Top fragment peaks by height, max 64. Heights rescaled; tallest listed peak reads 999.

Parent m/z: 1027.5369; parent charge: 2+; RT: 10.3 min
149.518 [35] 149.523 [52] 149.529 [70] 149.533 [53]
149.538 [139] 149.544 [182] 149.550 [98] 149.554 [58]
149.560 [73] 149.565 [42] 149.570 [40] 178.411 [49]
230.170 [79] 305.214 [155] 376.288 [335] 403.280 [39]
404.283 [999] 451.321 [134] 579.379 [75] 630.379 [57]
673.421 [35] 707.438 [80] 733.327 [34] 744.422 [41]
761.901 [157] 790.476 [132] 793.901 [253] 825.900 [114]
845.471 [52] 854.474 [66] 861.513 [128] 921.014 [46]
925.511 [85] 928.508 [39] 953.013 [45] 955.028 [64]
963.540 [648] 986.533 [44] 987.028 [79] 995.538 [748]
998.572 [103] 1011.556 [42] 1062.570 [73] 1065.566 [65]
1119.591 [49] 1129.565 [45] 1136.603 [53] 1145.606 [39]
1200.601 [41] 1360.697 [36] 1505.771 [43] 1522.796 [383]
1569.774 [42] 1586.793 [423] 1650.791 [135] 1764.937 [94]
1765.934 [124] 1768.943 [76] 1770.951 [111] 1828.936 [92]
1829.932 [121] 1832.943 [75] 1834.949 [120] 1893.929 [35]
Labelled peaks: intact tag (305.214), a1 (376.288), b1 (404.283), y1 (451.321), y2 (579.379), b3 (630.379), y3 (707.438), b4 (744.422), y4-CH4SO (790.476), y11-CH4SO++ (793.901), y11++ (825.900), b5 (845.471), y4 (854.474), y5-CH4SO (861.513), y5 (925.511), b6-CH4SO (928.508), parent-CH4SO++ (995.538), y6-CH4SO (998.572), y6 (1062.570), b7-CH4SO (1065.566), b7 (1129.565), b8-CH4SO (1136.603), y7-CH4SO (1145.606), b8 (1200.601), y9-CH4SO (1360.697), y11-CH4SO (1586.793), y11 (1650.791)
Rank 1: (tmtpro)-VPENTM(ox)HAM(ox)QQK(tmtpro)
Estimated probability: 0.99
Modifications: a TMTpro tag on the N-terminus, oxidation on M6, oxidation on M9 and a TMTpro tag on K12; Chemical formula: C74[13C]14H146N20[15N]4O27S2; Calculated monoisotopic mass: 2053.0582 Da; Explained intensity: 56%; Cleavages seen: 10 of 11; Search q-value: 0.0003; Precursor neutral mass: 2053.059 Da; Order not fixed by the main ion series: P2-E3

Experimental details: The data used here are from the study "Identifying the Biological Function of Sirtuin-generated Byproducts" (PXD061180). Sample: Homo sapiens. The sample: strain: HCT116; material: cell lysate; extract: soluble fraction after 48-58 °C heat gradient; multiplexed treatments: water control, O-acetyl-ADP-ribose, ADP-ribose, nicotinamide, NAD, AMP (1 mM each). The proteins underwent trypsin digestion. Spectra were recorded on Orbitrap Fusion Lumos using HCD fragmentation.